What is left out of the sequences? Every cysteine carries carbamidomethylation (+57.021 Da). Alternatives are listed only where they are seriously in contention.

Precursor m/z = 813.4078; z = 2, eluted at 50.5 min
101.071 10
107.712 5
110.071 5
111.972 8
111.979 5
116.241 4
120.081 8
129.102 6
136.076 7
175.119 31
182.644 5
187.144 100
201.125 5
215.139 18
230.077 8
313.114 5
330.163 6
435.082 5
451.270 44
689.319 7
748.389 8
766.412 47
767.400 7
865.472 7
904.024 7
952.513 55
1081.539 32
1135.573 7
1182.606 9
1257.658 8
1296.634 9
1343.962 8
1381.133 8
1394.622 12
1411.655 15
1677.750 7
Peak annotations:
m/z 175.119: y_1
m/z 451.270: y_3
m/z 766.412: y_6
m/z 865.472: y_7
m/z 952.513: y_8
m/z 1081.539: y_9
m/z 1182.606: y_10
m/z 1296.634: y_11
m/z 1411.655: y_12
m/z 215.139: b_2
m/z 330.163: b_3
m/z 748.389: y_6-H2O
m/z 1394.622: y_12-NH3
m/z 187.144: a_2
m/z 201.125: int(SL)
m/z 230.077: int(DN)
m/z 136.076: imm. Y
Proposed sequence: TLDNTESVSLDYLR
Conf.: 99%
Mods: none; Chemical formula: C69H112N18O27; Calculated monoisotopic mass: 1624.7944 Da; Matched intensity: 77%; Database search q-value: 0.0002; Measured neutral mass: 1624.801 Da; Order not fixed by the main ion series: T1-L2, S9-D11, Y12-L13

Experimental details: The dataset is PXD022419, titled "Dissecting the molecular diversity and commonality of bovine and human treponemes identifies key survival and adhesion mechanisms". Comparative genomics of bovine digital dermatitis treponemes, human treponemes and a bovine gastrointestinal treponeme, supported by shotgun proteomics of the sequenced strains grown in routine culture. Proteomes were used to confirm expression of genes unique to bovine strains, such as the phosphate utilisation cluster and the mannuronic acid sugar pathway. Digestion protease: trypsin. Spectra from Q Exactive.